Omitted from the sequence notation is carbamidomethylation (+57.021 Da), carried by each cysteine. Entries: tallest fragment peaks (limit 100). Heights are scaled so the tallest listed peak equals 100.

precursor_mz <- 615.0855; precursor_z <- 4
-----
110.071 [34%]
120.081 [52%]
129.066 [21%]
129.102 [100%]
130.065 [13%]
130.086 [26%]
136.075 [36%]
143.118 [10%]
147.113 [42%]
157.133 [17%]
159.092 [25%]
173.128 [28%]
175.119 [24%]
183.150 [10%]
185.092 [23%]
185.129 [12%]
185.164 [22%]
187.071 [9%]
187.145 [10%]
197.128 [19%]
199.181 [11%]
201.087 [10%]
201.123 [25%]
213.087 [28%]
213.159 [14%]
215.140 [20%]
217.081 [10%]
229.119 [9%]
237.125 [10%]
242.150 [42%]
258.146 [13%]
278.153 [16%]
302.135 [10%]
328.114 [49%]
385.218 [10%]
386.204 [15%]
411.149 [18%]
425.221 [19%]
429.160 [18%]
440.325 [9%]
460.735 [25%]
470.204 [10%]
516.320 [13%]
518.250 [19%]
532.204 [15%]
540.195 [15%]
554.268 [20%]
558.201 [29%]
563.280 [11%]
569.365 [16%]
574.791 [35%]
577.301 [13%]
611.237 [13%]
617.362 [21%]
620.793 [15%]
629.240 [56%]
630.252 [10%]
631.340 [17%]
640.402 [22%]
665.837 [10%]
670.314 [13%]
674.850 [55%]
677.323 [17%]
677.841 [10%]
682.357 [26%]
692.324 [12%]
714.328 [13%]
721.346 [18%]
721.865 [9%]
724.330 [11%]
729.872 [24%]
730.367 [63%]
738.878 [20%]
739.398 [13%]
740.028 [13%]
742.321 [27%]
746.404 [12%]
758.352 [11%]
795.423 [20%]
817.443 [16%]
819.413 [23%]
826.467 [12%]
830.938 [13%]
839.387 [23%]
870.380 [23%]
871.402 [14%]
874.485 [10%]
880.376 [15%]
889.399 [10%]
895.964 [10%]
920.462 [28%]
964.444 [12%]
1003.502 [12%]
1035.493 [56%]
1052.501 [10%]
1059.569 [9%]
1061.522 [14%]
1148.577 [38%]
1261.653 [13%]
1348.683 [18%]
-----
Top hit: KVVLEAADETTLKELAETLQQK (prob. 90%)
Elemental formula: C107H185N27O38
Calculated monoisotopic mass: 2456.3374 Da
Explained intensity: 16%
Bond coverage: 9 of 21
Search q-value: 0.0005
Protein match: Putative peptidyl-tRNA hydrolase PTRHD1 (Ptrhd1, D3Z4S3)
Position in protein: 80-101
Species: Mus musculus
Peak assignments:
| m/z | ion |
|---|---|
| 129.102 | y1-H2O |
| 130.086 | y1-NH3 |
| 147.113 | y1 |
| 258.146 | y2-NH3 |
| 385.218 | y3-H2O |
| 386.204 | y3-NH3 |
| 440.325 | b4 |
| 569.365 | b5 |
| 617.362 | y5 |
| 640.402 | b6 |
| 746.404 | y6 |
| 817.443 | y7 |
| 826.467 | b8 |
| 1059.569 | y9 |
Probably mixed in: GALPDDTEALQSLIDTHKEFMK [z=4] - b2 129.066, b3 242.150, y2 278.153, y3 425.221, y4 554.268, y5 682.357, y6 819.413, b9 870.380, y7 920.462, y8 1035.493, y9 1148.577, y10 1261.653

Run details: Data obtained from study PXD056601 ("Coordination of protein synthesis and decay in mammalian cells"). Source organism: Mus musculus. Proteolysis was carried out with trypsin. Instrument: Orbitrap Exploris 480; fragmentation: HCD.